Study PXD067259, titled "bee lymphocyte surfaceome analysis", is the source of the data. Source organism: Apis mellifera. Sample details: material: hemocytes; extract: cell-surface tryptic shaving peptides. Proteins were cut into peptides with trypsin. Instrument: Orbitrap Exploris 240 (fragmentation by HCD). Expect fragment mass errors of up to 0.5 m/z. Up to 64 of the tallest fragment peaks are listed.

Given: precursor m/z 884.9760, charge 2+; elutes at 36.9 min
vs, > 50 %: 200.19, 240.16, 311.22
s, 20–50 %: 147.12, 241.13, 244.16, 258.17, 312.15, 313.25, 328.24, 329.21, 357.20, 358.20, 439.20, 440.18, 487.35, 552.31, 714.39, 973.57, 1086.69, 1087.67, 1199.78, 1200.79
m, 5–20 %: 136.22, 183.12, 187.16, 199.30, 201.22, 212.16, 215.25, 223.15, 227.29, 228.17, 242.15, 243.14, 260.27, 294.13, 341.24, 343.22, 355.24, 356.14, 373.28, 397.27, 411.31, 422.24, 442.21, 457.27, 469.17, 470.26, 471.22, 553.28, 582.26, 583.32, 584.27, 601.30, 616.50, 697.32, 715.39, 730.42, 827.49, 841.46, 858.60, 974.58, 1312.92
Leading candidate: EQAQLLLDQNENLIK, 99%
Molecular formula: C76H129N21O27; Calculated mass: 1767.9367 Da; Precursor error: +0.4 ppm; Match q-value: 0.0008; Protein: Laminin subunit gamma-1 (LOC409474, A0A7M7MQZ9); Measured neutral mass: 1767.937 Da
Assignments:
| m/z | ion |
|---|---|
| 147.12 | y1 |
| 260.27 | y2 |
| 373.28 | y3 |
| 487.35 | y4 |
| 616.50 | y5 |
| 730.42 | y6 |
| 858.60 | y7 |
| 973.57 | y8 |
| 1086.69 | y9 |
| 1199.78 | y10 |
| 1312.92 | y11 |
| 258.17 | b2 |
| 329.21 | b3 |
| 457.27 | b4 |
| 355.24 | y3-18 |
| 841.46 | y7-17 |
| 240.16 | b2-18 |
| 311.22 | b3-18 |
| 439.20 | b4-18 |
| 552.31 | b5-18 |
| 974.58 | y8 13C |
| 1087.67 | y9 13C |
| 1200.79 | y10 13C |